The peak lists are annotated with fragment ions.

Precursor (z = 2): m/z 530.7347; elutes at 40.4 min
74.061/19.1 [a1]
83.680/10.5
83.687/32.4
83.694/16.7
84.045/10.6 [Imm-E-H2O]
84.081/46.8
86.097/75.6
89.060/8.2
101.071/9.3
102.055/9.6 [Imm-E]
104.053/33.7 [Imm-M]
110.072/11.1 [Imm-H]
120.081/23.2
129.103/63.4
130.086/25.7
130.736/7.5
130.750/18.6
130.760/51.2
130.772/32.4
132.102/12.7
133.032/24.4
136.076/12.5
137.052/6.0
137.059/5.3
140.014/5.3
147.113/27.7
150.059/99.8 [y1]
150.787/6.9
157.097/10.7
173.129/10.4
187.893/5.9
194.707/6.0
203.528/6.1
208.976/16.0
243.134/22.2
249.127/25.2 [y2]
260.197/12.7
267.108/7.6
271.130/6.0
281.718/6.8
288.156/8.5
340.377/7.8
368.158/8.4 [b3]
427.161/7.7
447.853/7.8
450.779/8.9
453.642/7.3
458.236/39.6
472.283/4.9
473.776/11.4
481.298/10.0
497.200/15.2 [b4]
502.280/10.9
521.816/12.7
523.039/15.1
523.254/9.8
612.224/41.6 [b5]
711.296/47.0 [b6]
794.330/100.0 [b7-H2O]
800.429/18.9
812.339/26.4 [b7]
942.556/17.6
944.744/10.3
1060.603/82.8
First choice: TEHEDVTVM (firm, 99%)
Monoisotopic mass: 1059.4543 Da
Cleavages seen: 6 of 8
Protein's organism: Homo sapiens

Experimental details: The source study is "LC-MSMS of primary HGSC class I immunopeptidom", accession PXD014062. Sample origin: Homo sapiens. Recorded for this sample: material: ovarian tumor tissue; clinical group: high-grade serous ovarian carcinoma; extract: MHC class I immunoprecipitated peptides (W6/32). Take into account that no protease digestion was applied to these peptides. Instrument of acquisition: Q Exactive HF.